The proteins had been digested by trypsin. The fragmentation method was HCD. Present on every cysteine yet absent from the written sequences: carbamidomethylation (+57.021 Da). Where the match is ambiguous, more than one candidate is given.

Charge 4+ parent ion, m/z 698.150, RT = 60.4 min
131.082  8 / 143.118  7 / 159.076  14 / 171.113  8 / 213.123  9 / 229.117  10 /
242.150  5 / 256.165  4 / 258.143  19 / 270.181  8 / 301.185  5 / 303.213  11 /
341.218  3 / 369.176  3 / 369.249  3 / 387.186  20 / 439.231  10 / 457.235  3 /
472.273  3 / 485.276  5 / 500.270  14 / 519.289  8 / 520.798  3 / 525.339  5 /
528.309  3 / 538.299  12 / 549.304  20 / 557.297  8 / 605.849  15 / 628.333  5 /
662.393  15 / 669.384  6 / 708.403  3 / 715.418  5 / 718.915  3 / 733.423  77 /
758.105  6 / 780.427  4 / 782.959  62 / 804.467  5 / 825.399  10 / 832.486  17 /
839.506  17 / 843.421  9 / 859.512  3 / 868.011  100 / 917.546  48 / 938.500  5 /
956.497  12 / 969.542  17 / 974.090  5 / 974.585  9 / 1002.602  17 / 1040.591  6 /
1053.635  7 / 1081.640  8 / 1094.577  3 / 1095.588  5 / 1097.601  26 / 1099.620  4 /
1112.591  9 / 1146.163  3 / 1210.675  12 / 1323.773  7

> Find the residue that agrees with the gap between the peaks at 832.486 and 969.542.
The gap is 137.056, which matches histidine (H), residue mass 137.059.

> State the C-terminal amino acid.
K, that is, lysine.

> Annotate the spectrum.
- 303.213: y2 +RK
- 519.289: y4 +TD
- 733.423: y6 +TI
- 832.486: y7 +V
- 969.542: y8 +H
- 485.276: y8++
- 1040.591: y9 +A
- 520.798: y9++
- 1097.601: y10 +G
- 549.304: y10++
- 1210.675: y11 +L
- 605.849: y11++
- 1323.773: y12 +L
- 662.393: y12++
- 782.959: y15++ +VAA
- 839.506: y16++ +I
- 868.011: y17++ +G
- 917.546: y18++ +V
- 974.090: y19++ +L
- 1002.602: y20++ +G
- 1081.640: y22++ +GT
- 159.076: b2 +SA
- 258.143: b3 +V
- 387.186: b4 +E
- 500.270: b5 +L
- 557.297: b6 +G
- 628.333: b7 +A
- 843.421: b10 +GTG
- 956.497: b11 +L
- 1112.591: b13 +VG
- 715.418: y6-H2O
- 859.512: y17-NH3++
- 369.176: b4-H2O
- 825.399: b10-H2O
- 938.500: b11-H2O
- 1094.577: b13-H2O
- 131.082: a2
- 472.273: a5
- 143.118: int AV-CO
- 171.113: int AV
- 229.117: int VE
- 242.150: int LGA
- 256.165: int AAL
- 270.181: int GLV
- 341.218: int GIVA
- 369.249: int VGIV
- 974.585: y19++ 13C

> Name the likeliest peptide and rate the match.
SAVELGAGTGLVGIVAALLGAHVTITDRK
Estimated probability: 0.99

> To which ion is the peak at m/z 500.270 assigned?
m/z 500.270 is due to b5, that is, the first 5 residues (SAVEL), charge 1+.

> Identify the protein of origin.
Protein N-lysine methyltransferase METTL21A (METTL21A, Q8WXB1), residues 68 to 96.

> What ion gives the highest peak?
The ion observed at m/z 868.011 is y17++. It represents the last 17 residues (GIVAALLGAHVTITDRK), charge 2+.